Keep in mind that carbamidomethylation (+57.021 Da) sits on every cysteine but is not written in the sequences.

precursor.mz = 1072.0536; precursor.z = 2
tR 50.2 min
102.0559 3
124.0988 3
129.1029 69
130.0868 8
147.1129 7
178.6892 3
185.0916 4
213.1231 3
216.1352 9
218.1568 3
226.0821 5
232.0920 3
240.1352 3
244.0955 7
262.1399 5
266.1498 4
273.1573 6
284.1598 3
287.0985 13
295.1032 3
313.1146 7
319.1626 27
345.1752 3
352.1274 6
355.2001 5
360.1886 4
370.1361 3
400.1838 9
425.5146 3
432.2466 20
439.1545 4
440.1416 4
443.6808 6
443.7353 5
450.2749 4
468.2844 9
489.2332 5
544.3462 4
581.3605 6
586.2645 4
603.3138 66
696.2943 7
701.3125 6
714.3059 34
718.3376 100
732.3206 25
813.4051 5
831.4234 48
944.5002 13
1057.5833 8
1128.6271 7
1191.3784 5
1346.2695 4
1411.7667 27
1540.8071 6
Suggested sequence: ENSGSKEPSVALIIN[Deamidated]GNLGDK 95%
Mods: deamidation on N15 | Molecular formula: C90H151N25O35 | Error: +5.7 ppm | Matched intensity: 87% | Bond coverage: 12 of 20 | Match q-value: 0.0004 | Source protein: ABC transporter substrate-binding protein PnrA-like domain-containing protein (HMPREF9195_01189, A0AA87NRV4) | Measured neutral mass: 2142.093 Da | Order not shown by the fragments: E1-N2, S3-E7, P8-V10, G16-N17
Assignments: 718.3376 (y7) | 129.1029 (y1-H2O) | 603.3138 (y6) | 831.4234 (y8) | 714.3059 (b7-H2O) | 1411.7667 (y14) | 319.1626 (y3) | 732.3206 (b7) | 432.2466 (y4) | 287.0985 (internal N[Deamidated]GN) | 944.5002 (y9) | 400.1838 (internal IN[Deamidated]GN) | 468.2844 (internal PSVAL) | 216.1352 (internal SK) | 1057.5833 (y10) | 130.0868 (y1-NH3) | 1128.6271 (y11) | 147.1129 (y1) | 313.1146 (b3-H2O) | 244.0955 (b2) | 701.3125 (y7-NH3) | 1540.8071 (b15) | 273.1573 (internal GSK) | 262.1399 (y2) | 355.2001 (internal KEP) | 813.4051 (y8-H2O) | 226.0821 (b2-H2O) | 360.1886 (internal SGSK) | 266.1498 (internal PSV-H2O) | 185.0916 (internal PS) | 284.1598 (internal PSV) | 345.1752 (internal SKE) | 370.1361 (b4-H2O) | 232.0920 (internal SGS) | 102.0559 (a1)

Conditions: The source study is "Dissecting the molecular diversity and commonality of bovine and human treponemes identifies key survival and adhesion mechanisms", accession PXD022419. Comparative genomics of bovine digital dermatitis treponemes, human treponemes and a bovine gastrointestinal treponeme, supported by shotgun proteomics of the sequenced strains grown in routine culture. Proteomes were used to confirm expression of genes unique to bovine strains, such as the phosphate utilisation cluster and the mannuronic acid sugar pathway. Experimental condition: material: cell pellet. Digest: trypsin. Acquisition instrument: Q Exactive.